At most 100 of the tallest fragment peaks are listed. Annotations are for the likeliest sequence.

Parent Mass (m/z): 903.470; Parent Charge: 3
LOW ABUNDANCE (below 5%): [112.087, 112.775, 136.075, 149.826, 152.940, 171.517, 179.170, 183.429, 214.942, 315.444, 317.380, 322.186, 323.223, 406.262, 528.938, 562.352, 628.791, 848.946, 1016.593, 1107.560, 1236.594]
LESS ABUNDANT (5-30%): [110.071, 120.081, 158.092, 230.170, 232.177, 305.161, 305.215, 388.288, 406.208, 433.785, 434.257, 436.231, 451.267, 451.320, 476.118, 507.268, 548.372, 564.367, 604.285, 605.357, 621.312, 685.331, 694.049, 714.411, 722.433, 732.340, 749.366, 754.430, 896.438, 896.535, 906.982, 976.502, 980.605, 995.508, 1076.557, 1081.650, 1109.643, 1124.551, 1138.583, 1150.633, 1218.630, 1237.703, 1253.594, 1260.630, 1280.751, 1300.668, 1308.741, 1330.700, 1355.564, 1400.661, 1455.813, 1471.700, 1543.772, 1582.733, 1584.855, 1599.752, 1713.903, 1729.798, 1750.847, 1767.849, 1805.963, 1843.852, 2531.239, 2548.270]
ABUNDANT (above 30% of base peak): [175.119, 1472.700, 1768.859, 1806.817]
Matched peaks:
y1+ +R 175.12
y2+ +F 322.19
y3+ +N 436.23
y4+ +A 507.27
y5+ +N 621.31
y6+ +Q 749.37
y7+ +F 896.44
y8+ +V 995.51
y9+ +E 1124.55
y10+ +E 1253.59
y11+ +F 1400.66
y12+ +A 1471.70
y13+ +Q 1599.75
b1+ +(tmtpro)-E 434.26
b2++ +K(tmtpro) 433.79
b3+ +N 980.61
b4+ +E 1109.64
b5+ +Q 1237.70
b6+ +A 1308.74
b7+ +F 1455.81
b8+ +E 1584.86
b9+ +E 1713.90
b10++ +V 906.98
y1-NH3+ 158.09
y2-NH3+ 305.16
y5-NH3+ 604.29
y6-NH3+ 732.34
y13-NH3+ 1582.73
b9-NH3++ 848.95
a1+ 406.26
a4+ 1081.65
a6+ 1280.75
immonium R-NH3 112.09
immonium F 120.08
tag ion 305.22
Suggested sequence: (tmtpro)-EK(tmtpro)NEQAFEEVFQNANFR, 0.99
PTMs: a TMTpro tag on the N-terminus and a TMTpro tag on K2
Calculated monoisotopic mass: 2707.3851 Da
Backbone bonds with an ion: 16 of 16
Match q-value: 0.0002
Source protein: Replication protein A 70 kDa DNA-binding subunit (Rpa1, Q8VEE4)
Protein positions: 561-577
Species: Mus musculus
Residues whose order the peaks leave open: none

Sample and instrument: Species: Mus musculus. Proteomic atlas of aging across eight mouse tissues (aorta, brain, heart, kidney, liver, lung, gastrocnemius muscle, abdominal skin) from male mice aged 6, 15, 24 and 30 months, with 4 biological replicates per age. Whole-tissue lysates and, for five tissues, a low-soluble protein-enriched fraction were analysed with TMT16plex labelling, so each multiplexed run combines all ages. Conditions of this sample: strain: C57BL/6J; genotype: wild type; mixed in run: ages 6, 15, 24 and 30 months. Cleaved with trypsin. Instrument of acquisition: Orbitrap Fusion Lumos.